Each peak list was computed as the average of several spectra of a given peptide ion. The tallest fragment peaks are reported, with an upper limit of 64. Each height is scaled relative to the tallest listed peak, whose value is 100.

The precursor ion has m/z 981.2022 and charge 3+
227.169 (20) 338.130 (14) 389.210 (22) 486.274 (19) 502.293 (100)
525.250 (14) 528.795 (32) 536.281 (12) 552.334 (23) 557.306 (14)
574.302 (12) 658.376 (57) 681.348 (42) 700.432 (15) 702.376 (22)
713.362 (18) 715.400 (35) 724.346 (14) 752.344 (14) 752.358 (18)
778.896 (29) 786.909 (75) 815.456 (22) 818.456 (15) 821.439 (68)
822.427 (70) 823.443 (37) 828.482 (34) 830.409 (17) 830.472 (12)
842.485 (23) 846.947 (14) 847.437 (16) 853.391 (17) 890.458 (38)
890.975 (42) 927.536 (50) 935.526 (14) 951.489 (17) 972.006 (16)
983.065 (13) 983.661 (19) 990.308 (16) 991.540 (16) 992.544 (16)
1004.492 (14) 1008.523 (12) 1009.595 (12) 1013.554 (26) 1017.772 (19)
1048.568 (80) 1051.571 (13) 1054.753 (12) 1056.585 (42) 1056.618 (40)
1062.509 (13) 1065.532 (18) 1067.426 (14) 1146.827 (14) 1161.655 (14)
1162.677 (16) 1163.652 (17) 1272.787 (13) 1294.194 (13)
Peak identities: b(2) = 227.169, y(3) = 389.210, y(4) = 502.293, b(5) = 552.334, y(6) = 658.376, b(6) = 715.400, y(15) 2+ = 786.909, y(7) = 821.439, y(16) 2+ = 822.427, b(7) = 828.482, b(8) = 927.536, y(9) = 991.540, y(9) isotope = 992.544, y(10) = 1048.568, b(9) = 1056.585, y(11) = 1161.655, y(11) isotope = 1162.677
Potential peptides: {"LLEPVYLVEIQ(+0.98)APENALGGIYGVLNQK": "90%", "LLEPVYLVEIQAPEN(+0.98)ALGGIYGVLNQK": "5%"}
The fragments leave the site open.
Theoretical neutral mass: 2940.5848 Da; Intensity explained: 45%; Backbone bonds with an ion: 15 of 26

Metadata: The specimen is from Zea mays. Note that fragmentation was by CID.